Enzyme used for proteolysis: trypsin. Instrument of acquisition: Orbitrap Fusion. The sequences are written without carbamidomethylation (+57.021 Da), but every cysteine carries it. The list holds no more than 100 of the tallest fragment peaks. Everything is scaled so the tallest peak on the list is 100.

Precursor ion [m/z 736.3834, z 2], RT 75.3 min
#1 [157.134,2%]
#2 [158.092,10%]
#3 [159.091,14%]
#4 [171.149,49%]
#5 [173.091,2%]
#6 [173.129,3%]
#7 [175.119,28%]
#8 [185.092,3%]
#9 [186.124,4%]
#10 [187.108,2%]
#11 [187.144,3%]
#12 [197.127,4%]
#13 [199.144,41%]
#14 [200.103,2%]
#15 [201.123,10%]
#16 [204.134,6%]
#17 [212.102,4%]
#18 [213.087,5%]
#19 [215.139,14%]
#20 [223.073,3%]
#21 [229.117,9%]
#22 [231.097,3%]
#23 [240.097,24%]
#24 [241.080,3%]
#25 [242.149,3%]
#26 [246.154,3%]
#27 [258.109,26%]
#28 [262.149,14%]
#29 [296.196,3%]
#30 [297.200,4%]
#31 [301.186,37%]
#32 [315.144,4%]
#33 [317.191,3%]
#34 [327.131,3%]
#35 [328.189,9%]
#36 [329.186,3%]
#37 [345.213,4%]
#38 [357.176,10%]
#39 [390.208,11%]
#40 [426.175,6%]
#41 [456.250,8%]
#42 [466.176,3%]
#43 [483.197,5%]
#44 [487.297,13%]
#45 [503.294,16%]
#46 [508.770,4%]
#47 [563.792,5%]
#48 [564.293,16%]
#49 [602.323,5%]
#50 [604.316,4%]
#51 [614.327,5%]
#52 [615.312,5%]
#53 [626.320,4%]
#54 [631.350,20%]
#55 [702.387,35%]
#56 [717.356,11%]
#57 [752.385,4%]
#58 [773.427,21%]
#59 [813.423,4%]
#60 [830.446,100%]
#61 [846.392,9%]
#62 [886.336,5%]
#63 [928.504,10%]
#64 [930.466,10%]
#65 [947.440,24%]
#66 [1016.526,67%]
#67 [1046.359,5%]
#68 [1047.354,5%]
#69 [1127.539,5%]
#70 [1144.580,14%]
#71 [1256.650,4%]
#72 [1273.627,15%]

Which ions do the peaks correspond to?
  175.119 y1 +R
  262.149 y2 +S
  390.208 y3 +Q
  503.294 y4 +L
  631.350 y5 +Q
  702.387 y6 +A
  773.427 y7 +A
  830.446 y8 +G
  1016.526 y9 +W
  508.770 y9^2+
  1144.580 y10 +Q
  1273.627 y11 +E
  199.144 b2 +VV
  328.189 b3 +E
  456.250 b4 +Q
  158.092 y1-NH3
  614.327 y5-NH3
  813.423 y8-NH3
  563.792 y10-H2O^2+
  171.149 a2
  200.103 internal AQ
  201.123 internal VE-CO
  229.117 internal VE
  240.097 internal EQ-H2O
  242.149 internal QL
  258.109 internal EQ
  315.144 internal QW
  357.176 internal VEQ
  159.091 Imm-W

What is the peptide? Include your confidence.
VVEQWGAAQLQSR
Confidence: 0.99

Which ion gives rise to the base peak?
At m/z 830.446: y8, corresponding to the last 8 residues (GAAQLQSR), charge 1+.

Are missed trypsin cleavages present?
No missed cleavages.